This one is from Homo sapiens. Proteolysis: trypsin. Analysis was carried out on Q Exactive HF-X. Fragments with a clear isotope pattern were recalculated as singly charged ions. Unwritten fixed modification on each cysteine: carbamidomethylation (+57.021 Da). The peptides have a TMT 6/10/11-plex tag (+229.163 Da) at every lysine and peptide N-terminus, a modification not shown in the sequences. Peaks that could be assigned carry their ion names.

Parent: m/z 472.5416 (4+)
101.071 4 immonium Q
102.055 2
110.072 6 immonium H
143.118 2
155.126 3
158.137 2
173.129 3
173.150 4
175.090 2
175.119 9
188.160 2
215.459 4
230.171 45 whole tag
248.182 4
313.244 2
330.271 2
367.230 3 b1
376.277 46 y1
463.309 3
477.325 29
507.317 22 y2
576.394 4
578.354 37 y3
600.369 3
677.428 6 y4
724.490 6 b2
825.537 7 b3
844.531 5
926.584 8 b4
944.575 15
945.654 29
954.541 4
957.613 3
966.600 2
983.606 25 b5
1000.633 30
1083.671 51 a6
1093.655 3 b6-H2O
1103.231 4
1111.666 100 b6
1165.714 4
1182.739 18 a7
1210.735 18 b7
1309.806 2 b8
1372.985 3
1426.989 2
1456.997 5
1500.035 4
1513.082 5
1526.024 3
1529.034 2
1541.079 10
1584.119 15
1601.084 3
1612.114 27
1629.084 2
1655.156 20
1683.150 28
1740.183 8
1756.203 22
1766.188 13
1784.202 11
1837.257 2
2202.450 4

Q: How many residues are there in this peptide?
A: A total of 11 residues.

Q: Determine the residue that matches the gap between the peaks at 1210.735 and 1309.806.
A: The spacing comes out at 99.071. That corresponds to valine (V), residue mass 99.068.

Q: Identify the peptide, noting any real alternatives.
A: HKTTGQVVAMK
ID confidence: 99%
Not ruled out: none

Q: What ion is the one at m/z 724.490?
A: It is b2 at m/z 724.490: the first 2 residues (HK), charge 1+.

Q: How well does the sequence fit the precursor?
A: The m/z should be 472.5418 in theory, so the error is -0.4 ppm.

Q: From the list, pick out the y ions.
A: y1, y2, y3 and y4.

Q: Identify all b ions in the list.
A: b1, b2, b3, b4, b5, b6, b7 and b8.